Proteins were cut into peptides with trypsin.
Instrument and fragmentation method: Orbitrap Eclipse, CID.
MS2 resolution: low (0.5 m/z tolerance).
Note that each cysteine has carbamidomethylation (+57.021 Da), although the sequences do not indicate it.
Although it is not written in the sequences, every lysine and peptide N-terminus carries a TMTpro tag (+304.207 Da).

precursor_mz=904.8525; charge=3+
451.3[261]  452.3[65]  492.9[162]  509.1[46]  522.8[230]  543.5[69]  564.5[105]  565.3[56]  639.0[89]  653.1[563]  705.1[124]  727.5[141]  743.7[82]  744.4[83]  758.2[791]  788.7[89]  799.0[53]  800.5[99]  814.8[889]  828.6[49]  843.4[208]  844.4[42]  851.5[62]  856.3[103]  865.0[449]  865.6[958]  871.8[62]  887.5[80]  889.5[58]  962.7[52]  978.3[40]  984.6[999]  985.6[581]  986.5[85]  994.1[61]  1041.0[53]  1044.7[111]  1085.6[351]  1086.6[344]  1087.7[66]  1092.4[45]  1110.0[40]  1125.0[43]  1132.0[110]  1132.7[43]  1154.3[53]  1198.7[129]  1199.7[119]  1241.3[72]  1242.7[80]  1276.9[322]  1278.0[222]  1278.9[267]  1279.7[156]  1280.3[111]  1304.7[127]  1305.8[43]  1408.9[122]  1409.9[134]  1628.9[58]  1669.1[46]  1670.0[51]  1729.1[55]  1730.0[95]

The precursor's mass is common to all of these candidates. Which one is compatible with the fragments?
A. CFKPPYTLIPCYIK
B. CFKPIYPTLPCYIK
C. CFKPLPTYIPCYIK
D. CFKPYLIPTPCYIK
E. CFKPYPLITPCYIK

Answer: E, CFKPYPLITPCYIK.

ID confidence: confident
Explained peaks: 451.3 y1; 452.3 y1 M+1; 492.9 y5++; 522.8 b3++; 543.5 y6++; 564.5 y2; 653.1 b5++; 705.1 y9++; 727.5 y3; 758.2 b7++; 814.8 b8++; 856.3 b9-H2O++ or b9-NH3++; 865.0 b9++; 887.5 y4; 984.6 y5; 985.6 y5 M+1; 1044.7 b3; 1085.6 y6; 1132.0 b13++; 1198.7 y7; 1199.7 y7 M+1; 1304.7 b5; 1305.8 b5 M+1; 1408.9 y9; 1409.9 y9 M+1; 1669.1 y11; 1670.0 y11 M+1; 1729.1 b9